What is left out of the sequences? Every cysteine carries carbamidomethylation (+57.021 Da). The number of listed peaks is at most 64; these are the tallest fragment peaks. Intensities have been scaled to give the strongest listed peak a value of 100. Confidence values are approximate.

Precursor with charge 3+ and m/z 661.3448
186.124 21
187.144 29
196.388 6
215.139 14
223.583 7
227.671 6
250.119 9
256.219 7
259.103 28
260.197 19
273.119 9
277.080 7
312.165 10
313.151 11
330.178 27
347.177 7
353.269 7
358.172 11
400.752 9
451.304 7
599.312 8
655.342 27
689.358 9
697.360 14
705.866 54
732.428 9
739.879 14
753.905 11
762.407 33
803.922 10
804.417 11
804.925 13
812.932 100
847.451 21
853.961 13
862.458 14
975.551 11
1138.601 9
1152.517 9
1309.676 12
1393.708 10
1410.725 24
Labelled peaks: {"260.197": "y2", "732.428": "y6", "847.451": "y7", "975.551": "y8", "1138.601": "y9", "1309.676": "y11", "655.342": "y11^2", "1410.725": "y12", "705.866": "y12^2", "762.407": "y13^2", "812.932": "y14^2", "862.458": "y15^2", "259.103": "b3", "358.172": "b4", "1393.708": "y12-NH3", "803.922": "y14-H2O^2", "804.417": "y14-NH3^2", "330.178": "a4", "187.144": "TI-CO internal", "215.139": "TI internal", "273.119": "TGN internal", "804.925": "y14-NH3^2 isotope"}
Rank 1: GSNVTITGNYKDTENKLK
ID confidence: high
Calculated mass: 1981.0116 Da
Precursor mass error: +0.5 ppm
Intensity explained: 72%
Bond coverage: 10 of 17
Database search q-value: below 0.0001
From protein: LVIVD repeat protein (Fjoh_2960, A5FFN4)
Position in protein: 523-540
Observed mass: 1981.013 Da

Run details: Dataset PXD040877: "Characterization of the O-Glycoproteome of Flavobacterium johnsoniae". The biological material was derived from Flavobacterium johnsoniae UW101. Digestion: trypsin. The instrument in this experiment was Orbitrap Fusion Lumos.